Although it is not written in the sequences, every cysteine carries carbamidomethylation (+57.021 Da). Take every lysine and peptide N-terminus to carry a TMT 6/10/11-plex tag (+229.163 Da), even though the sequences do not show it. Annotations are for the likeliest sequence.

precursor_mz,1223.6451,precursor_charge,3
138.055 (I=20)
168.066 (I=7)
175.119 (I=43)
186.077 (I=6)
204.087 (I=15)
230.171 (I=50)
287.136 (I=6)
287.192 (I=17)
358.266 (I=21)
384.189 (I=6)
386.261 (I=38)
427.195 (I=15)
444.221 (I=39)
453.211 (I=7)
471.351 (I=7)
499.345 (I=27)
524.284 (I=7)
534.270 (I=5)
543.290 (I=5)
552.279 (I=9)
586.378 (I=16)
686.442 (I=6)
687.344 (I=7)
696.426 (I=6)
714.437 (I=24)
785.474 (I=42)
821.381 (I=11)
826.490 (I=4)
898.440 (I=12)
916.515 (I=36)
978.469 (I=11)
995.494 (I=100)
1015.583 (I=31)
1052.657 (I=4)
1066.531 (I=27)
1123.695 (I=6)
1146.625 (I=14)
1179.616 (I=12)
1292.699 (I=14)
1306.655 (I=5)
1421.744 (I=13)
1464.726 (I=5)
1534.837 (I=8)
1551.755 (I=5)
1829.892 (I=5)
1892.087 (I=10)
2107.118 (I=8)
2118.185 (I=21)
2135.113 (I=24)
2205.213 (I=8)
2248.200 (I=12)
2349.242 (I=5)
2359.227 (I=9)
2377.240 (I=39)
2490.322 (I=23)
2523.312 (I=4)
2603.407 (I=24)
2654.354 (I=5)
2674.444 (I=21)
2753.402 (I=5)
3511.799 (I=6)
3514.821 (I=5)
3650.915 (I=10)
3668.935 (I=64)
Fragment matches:
  175.119 y1
  444.221 y4
  543.290 y5
  687.344 y7
  898.440 y9
  995.494 y10
  1066.531 y11
  1179.616 y12
  1292.699 y13
  1421.744 y14
  1534.837 y15
  1892.087 y16
  2118.185 y18
  2205.213 y19
  2523.312 y22
  2654.354 y23
  2753.402 y24
  287.192 b1
  386.261 b2
  499.345 b3
  586.378 b4
  714.437 b5
  785.474 b6
  916.515 b7
  1015.583 b8
  1146.625 b9
  1306.655 b10
  1464.726 b12
  1551.755 b13
  2135.113 b16
  2248.200 b17
  2377.240 b18
  2490.322 b19
  2603.407 b20
  2674.444 b21
  427.195 y4-NH3
  978.469 y10-NH3
  696.426 b5-H2O
  2359.227 b18-H2O
  358.266 a2
  471.351 a3
  686.442 a5
  2107.118 a16
  2349.242 a18
  3668.935 p
  287.136 int. SQA
  453.211 int. PPNGS
  552.279 int. PPNGSV
  826.490 int. PEKIE
  230.171 tag ion
Top candidate: GVLSQAMVMCASSPEKIEILAPPNGSVPGDR, 99%
Modifications: only the fixed ones
Elemental formula: C152[13C]8H268N40[15N]2O49S3
Mass error: -0.2 ppm
Cleavages seen: 24 of 30
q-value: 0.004
Taxon: Homo sapiens
Order not fixed by the main ion series: A11-S12, P14-E15, P23-N24, G25-S26, P28-D30

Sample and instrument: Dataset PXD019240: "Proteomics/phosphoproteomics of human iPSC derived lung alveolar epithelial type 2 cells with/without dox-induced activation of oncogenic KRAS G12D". The sample was sourced from Homo sapiens. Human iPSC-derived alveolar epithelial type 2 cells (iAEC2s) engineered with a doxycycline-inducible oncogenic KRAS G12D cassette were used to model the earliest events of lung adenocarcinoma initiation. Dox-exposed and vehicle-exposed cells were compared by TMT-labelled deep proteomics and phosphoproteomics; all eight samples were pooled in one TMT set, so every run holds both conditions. Sample details: strain: iPSC line with NKX2-1 GFP and SFTPC tdTomato reporters; material: iPSC-derived alveolar epithelial type 2 cells; genotype: doxycycline-inducible KRAS G12D in AAVS1; extract: whole proteome; tmt mix: doxycycline vs vehicle. The enzyme used for digestion was trypsin. The peptides were measured on Q Exactive HF-X. Multiply charged fragments may be listed at their singly charged m/z, since the data were charge-deconvoluted.